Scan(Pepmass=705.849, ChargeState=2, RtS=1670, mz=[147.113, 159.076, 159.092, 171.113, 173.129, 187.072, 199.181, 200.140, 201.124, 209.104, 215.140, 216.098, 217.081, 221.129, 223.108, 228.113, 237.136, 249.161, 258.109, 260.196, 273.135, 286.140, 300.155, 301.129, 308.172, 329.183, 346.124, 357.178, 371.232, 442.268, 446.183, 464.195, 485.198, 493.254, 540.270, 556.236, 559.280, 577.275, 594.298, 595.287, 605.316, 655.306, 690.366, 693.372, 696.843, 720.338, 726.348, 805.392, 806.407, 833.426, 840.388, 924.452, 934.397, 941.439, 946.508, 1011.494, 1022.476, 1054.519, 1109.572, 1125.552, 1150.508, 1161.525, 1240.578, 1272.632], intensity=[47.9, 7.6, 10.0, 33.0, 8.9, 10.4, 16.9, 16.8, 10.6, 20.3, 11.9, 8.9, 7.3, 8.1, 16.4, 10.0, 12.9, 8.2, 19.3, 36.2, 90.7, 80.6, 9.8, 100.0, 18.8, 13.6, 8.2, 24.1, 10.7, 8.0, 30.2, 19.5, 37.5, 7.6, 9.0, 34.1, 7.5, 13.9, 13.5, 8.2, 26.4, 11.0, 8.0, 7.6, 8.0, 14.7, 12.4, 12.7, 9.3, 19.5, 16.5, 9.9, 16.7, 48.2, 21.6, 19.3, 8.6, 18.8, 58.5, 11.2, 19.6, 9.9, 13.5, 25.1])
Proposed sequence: VADALTNAVAHVDD (almost certain)
Chemical formula: C59H95N17O23
Intensity explained: 32%
Backbone bonds with an ion: 9 of 13
Observed mass: 1409.683 Da
Specificity: one end was not made by the enzyme
Order not shown by the fragments: V1-A2, H11-D14
Fragment assignments: y4 (485.198), y5 (556.236), y6 (655.306), y7 (726.348), y8 (840.388), y9 (941.439), y10 (1054.519), y11 (1125.552), y12 (1240.578), b2 (171.113), b3 (286.140), b4 (357.178), a4 (329.183), precursor-H2O 2+ (696.843), internal ADA (258.109), internal DAL (300.155), internal VAH (308.172)
Likely also present: HYYLLDSEELK, charge 2, m/z 705.35; its peaks: y1 (147.113), y2 (260.196), b2 (301.129), b3 (464.195), b4 (577.275), y5 (605.316), b5 (690.366), y6 (720.338), b6 (805.392), y7 (833.426), y8 (946.508), y9 (1109.572), b9 (1150.508), y10 (1272.632)

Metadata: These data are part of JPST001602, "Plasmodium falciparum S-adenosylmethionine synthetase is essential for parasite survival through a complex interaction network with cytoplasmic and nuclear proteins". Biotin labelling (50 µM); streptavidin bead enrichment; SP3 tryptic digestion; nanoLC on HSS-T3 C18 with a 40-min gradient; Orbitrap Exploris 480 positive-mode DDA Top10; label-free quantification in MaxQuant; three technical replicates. Conditions of this sample: organism: Plasmodium falciparum; strain: NF54; extract: streptavidin pull-down of biotinylated proteins; method: nanoLC-MS/MS Orbitrap Exploris 480 DDA positive mode. Proteolysis was carried out with trypsin. Fragmentation type: HCD.